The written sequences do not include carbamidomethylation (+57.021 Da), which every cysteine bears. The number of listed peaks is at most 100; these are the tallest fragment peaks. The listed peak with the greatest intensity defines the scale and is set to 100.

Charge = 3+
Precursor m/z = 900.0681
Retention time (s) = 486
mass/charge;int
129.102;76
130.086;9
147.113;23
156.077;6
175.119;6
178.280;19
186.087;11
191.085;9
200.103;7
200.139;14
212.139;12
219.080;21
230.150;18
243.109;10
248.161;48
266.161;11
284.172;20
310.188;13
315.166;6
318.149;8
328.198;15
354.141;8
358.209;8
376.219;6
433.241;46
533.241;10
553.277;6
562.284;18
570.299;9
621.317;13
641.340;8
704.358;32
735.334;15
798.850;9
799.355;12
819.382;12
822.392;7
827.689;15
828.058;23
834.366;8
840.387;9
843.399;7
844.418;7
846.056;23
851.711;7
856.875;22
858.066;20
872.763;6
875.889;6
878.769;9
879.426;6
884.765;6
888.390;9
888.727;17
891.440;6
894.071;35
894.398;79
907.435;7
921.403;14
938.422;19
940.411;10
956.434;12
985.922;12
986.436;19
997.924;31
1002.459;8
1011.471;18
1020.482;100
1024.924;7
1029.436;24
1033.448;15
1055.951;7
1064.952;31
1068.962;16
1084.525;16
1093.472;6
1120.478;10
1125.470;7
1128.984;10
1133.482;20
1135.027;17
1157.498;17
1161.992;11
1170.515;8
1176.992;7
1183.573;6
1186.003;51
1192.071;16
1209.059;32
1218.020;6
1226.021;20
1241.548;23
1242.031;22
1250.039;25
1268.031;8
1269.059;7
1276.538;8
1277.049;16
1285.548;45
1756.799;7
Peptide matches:
- KAQGGQASEEGADRN(-nh3)GGPGEDAAEGQTK, probability 0.70
- another sequence or form, probability 0.30
Observed mass: 2697.182 Da
Fragment annotation: 147.113 -> y(1) +K; 248.161 -> y(2) +T; 376.219 -> y(3) +Q; 433.241 -> y(4) +G; 562.284 -> y(5) +E; 704.358 -> y(7) +AA; 819.382 -> y(8) +D; 735.334 -> y(15)^2; 856.875 -> y(18)^2 +GAD; 921.403 -> y(19)^2 +E; 985.922 -> y(20)^2 +E; 1029.436 -> y(21)^2 +S; 1064.952 -> y(22)^2 +A; 1128.984 -> y(23)^2 +Q; 1157.498 -> y(24)^2 +G; 1186.003 -> y(25)^2 +G; 1250.039 -> y(26)^2 +Q; 1285.548 -> y(27)^2 +A; 200.139 -> b(2) +KA; 328.198 -> b(3) +Q; 570.299 -> b(6) +GGQ; 641.340 -> b(7) +A; 798.850 -> b(17)^2; 875.889 -> b(19)^2 +PG; 940.411 -> b(20)^2 +E; 997.924 -> b(21)^2 +D; 1033.448 -> b(22)^2 +A; 1068.962 -> b(23)^2 +A; 1133.482 -> b(24)^2 +E; 1161.992 -> b(25)^2 +G; 1226.021 -> b(26)^2 +Q; 1276.538 -> b(27)^2 +T; 129.102 -> y(1)-H2O; 130.086 -> y(1)-NH3; 230.150 -> y(2)-H2O; 358.209 -> y(3)-H2O; 1055.951 -> y(22)-H2O^2; 1120.478 -> y(23)-NH3^2; 1176.992 -> y(25)-H2O^2; 1277.049 -> y(27)-NH3^2; 310.188 -> b(3)-H2O; 553.277 -> b(6)-NH3; 840.387 -> b(9)-NH3; 1024.924 -> b(22)-NH3^2; 1268.031 -> b(27)-NH3^2; 894.071 -> p-H2O^3; 894.398 -> p-NH3^3; 186.087 -> QG internal; 200.103 -> AQ internal; 243.109 -> QGG internal; 799.355 -> b(17)^2 M+1

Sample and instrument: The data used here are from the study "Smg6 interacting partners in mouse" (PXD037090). The biological source of the sample is Mus musculus. The study asks how the NMD endonuclease SMG6 acts in male germ cells and whether it links to the chromatoid body and the piRNA pathway. Testis lysates from adult mice were immunoprecipitated with anti-SMG6, anti-SMG7 or rabbit IgG control, and the bound proteins were identified by mass spectrometry. Sample details: material: chromatoid body from testis; genotype: control (Smg6 floxed, Ngn3-Cre negative); extract: DDX4 immunoprecipitation (chromatoid body isolation). The digest was prepared with trypsin. Run on LTQ Orbitrap Elite, fragmented with HCD.